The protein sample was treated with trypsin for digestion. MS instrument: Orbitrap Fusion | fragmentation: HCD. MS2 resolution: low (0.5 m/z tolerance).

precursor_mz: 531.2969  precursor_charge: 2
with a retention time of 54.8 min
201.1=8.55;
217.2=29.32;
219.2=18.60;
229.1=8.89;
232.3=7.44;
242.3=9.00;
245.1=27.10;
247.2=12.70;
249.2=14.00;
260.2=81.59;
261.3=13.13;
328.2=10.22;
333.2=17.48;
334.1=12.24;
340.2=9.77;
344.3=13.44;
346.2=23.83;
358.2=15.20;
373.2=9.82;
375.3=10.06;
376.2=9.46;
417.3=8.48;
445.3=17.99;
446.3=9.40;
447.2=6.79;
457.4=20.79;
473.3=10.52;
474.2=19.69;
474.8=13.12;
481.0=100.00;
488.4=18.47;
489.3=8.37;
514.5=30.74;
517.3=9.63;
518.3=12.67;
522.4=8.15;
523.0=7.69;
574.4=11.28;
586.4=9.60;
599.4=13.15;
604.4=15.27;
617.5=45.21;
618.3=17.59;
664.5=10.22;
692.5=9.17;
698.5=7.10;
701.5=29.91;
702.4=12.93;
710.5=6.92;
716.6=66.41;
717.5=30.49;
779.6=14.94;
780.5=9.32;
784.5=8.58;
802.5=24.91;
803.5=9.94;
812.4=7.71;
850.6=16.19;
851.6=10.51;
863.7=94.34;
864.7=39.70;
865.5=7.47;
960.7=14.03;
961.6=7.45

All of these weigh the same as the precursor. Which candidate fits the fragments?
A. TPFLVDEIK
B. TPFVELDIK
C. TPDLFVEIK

B = TPFVELDIK. Matched b and y ions stand at 7 for A, 13 for B and 8 for C.

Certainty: 0.99
Interpreted peaks:
y2	260.2
y3	375.3
y4	488.4
y5	617.5
y6	716.6
y7	863.7
y8	960.7
y8++	481.0
b3	346.2
b4	445.3
b5	574.4
b7	802.5
y2-H2O	242.3
y5-H2O	599.4
y6-H2O	698.5
b3-H2O	328.2
b7-H2O	784.5
prec-H2O++	522.4
y5 M+1	618.3
y6 M+1	717.5
b7 M+1	803.5
y7 M+1	864.7
y8 M+1	961.6